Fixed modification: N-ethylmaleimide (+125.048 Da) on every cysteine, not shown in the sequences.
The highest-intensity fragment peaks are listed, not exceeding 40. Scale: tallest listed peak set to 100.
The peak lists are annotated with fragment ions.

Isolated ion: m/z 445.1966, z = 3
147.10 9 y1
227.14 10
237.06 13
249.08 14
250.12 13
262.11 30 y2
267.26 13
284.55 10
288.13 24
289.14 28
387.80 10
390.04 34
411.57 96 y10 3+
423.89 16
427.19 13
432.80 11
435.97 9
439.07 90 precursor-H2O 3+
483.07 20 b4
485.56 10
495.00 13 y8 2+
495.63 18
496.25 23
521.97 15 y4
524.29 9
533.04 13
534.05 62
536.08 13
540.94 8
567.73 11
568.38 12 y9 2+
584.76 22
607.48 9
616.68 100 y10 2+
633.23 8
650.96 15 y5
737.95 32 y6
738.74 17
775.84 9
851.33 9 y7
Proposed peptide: TPM[Oxidation]HISEMEDK, firm
PTMs: oxidation on M3 | Precursor mass error: -0.8 ppm | Matched intensity: 49% | Cleavages seen: 9 of 10

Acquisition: The digesting enzyme was trypsin. Acquisition details: instrument Orbitrap Fusion Lumos, fragmentation HCD. Fragment tolerance: 0.5 m/z.